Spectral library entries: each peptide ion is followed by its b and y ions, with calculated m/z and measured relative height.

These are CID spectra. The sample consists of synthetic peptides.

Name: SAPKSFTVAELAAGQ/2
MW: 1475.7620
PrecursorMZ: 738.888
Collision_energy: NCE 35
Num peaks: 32
256.13 1 b3
275.14 8 y3
346.17 10 y4
360.19 1 b7^2+
384.22 2 b4
445.24 1 b9^2+
459.26 11 y5
471.26 1 b5
509.76 6 b10^2+
566.31 31 b11^2+
588.30 13 y6
601.82 61 b12^2+
611.33 1 y12^2+
618.32 9 b6
637.34 40 b13^2+
659.85 100 y13^2+
665.85 32 b14^2+
695.37 7 y14^2+
719.37 6 b7
758.40 4 y8
818.44 30 b8
859.45 6 y9
889.48 15 b9
1006.52 1 y10
1018.52 27 b10
1093.55 3 y11
1131.60 27 b11
1202.64 39 b12
1221.65 1 y12
1273.68 25 b13
1318.70 2 y13
1330.70 19 b14

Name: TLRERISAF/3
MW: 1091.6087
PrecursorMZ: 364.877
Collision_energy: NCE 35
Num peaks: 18
166.09 16 y1
186.12 1 b3^2+
215.14 1 b2
237.12 1 y2
250.65 1 b4^2+
297.17 1 y5^2+
324.16 1 y3
328.70 1 b5^2+
371.24 1 b3
385.24 1 b6^2+
428.75 3 b7^2+
437.24 1 y4
439.75 2 y7^2+
464.27 100 b8^2+
496.29 1 y8^2+
500.28 1 b4
593.34 1 y5
656.38 1 b5

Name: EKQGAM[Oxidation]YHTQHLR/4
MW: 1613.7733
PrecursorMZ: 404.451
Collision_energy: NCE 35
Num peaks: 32
175.12 5 y1
185.11 1 y4^3+
213.13 8 y3^2+
218.79 1 y5^3+
222.12 13 b4^2+
258.14 1 b2
264.48 4 y6^3+
288.20 23 y2
318.83 8 y7^3+
327.69 17 y5^2+
331.15 2 b6^2+
354.83 2 b9^3+
367.85 43 y8^3+
386.20 51 b3
391.53 36 y9^3+
410.53 56 y10^3+
425.26 38 y3
443.20 2 b11^3+
443.22 2 b4
453.22 18 y11^3+
477.75 70 y7^2+
481.21 4 b8^2+
551.27 100 y8^2+
553.32 3 y4
586.79 14 y9^2+
595.77 1 b10^2+
615.30 3 y10^2+
654.37 6 y5
664.30 1 b11^2+
679.33 1 y11^2+
743.37 1 y12^2+
791.43 1 y6

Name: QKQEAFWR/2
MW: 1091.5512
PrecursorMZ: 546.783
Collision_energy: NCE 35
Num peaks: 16
175.12 7 y1
257.16 8 b2
361.20 28 y2
385.22 10 b3
418.71 10 y6^2+
459.73 2 b7^2+
482.75 14 y7^2+
508.27 31 y3
514.26 9 b4
579.30 39 y4
585.30 2 b5
708.35 35 y5
732.37 2 b6
836.40 100 y6
918.45 4 b7
964.50 1 y7

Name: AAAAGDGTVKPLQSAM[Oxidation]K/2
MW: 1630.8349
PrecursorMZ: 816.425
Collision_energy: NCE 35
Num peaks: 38
285.16 4 b4
294.15 5 y2
342.18 2 b5
365.19 3 y3
452.22 13 y4
457.20 19 b6
459.76 1 y8^2+
470.25 1 b11^2+
509.29 2 y9^2+
514.23 2 b7
559.82 1 y10^2+
580.28 8 y5
588.33 31 y11^2+
615.27 7 b8
645.84 5 y12^2+
674.35 15 y13^2+
693.36 3 y6
709.87 15 y14^2+
714.34 16 b9
743.37 3 b16^2+
745.39 26 y15^2+
780.91 4 y16^2+
790.41 100 y7
842.44 6 b10
918.51 53 y8
939.49 1 b11
1017.58 24 y9
1052.57 7 b12
1118.62 8 y10
1175.65 46 y11
1180.63 12 b13
1267.66 5 b14
1290.67 6 y12
1338.70 12 b15
1347.69 11 y13
1418.73 2 y14
1485.74 3 b16
1489.77 1 y15

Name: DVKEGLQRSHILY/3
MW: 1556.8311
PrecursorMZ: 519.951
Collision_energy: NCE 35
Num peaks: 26
182.08 9 y1
215.10 1 b2
265.13 1 b5^2+
273.16 1 y4^2+
295.17 10 y2
343.20 1 b3
394.72 1 y6^2+
408.25 1 y3
458.75 1 y7^2+
472.24 1 b4
515.30 1 y8^2+
543.81 2 y9^2+
545.31 1 y4
575.80 42 b10^2+
608.33 5 y10^2+
632.34 100 y5
632.34 100 b11^2+
642.35 1 b6
672.38 16 y11^2+
688.89 26 b12^2+
770.40 1 b7
788.44 1 y6
916.50 1 y7
926.51 1 b8
1013.54 1 b9
1086.61 1 y9

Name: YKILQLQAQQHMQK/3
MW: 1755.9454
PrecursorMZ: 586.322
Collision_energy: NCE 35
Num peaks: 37
203.13 1 b3^2+
203.61 1 y3^2+
272.14 1 y4^2+
275.17 3 y2
292.17 11 b2
336.17 1 y5^2+
380.24 1 b6^2+
400.20 1 y6^2+
405.25 8 b3
406.21 5 y3
435.72 2 y7^2+
444.27 1 b7^2+
479.79 1 b8^2+
499.75 1 y8^2+
518.33 4 b4
543.27 7 y4
556.29 9 y9^2+
607.85 1 b10^2+
620.32 7 y10^2+
646.39 3 b5
671.33 4 y5
676.86 40 y11^2+
733.40 100 y12^2+
741.90 5 b12^2+
759.48 3 b6
797.45 7 y13^2+
799.39 4 y6
805.93 9 b13^2+
870.43 7 y7
887.53 2 b7
958.57 1 b8
998.48 2 y8
1086.63 1 b9
1111.57 2 y9
1214.69 1 b10
1239.63 1 y10
1352.71 1 y11

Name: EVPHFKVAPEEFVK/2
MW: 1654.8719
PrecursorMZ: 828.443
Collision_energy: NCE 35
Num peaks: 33
246.18 1 y2
326.17 1 b3
393.25 2 y3
410.22 1 y7^2+
419.23 1 b7^2+
463.23 1 b4
503.28 1 b9^2+
522.29 4 y4
567.80 1 b10^2+
597.33 1 y10^2+
610.30 4 b5
632.32 1 b11^2+
651.33 1 y5
665.86 2 y11^2+
705.86 6 b12^2+
714.39 78 y12^2+
738.39 1 b6
748.39 10 y6
755.39 5 b13^2+
763.92 16 y13^2+
819.42 100 y7
837.46 1 b7
908.50 4 b8
918.49 10 y8
1005.55 1 b9
1046.59 10 y9
1134.59 1 b10
1193.66 7 y10
1263.64 1 b11
1330.72 1 y11
1410.71 1 b12
1427.77 1 y12
1509.77 1 b13

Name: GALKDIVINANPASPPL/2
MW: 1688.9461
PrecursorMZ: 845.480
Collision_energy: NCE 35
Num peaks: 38
242.15 1 b3
326.21 60 y3
370.24 1 b4
405.76 1 b8^2+
413.24 6 y4
484.28 1 y5
485.27 1 b5
498.30 1 b10^2+
555.32 5 b11^2+
581.33 23 y6
598.36 7 b6
603.85 1 b12^2+
639.36 1 b13^2+
682.88 2 b14^2+
695.37 9 y7
697.42 21 b7
724.91 1 y14^2+
731.41 2 b15^2+
766.41 5 y8
779.93 2 b16^2+
781.45 1 y15^2+
810.51 45 b8
816.97 1 y16^2+
880.45 30 y9
924.55 7 b9
993.54 19 y10
995.59 16 b10
1092.60 10 y11
1109.63 27 b11
1205.69 1 y12
1206.68 1 b12
1277.72 12 b13
1320.72 1 y13
1364.75 100 b14
1448.81 1 y14
1461.81 1 b15
1558.86 1 b16
1561.89 1 y15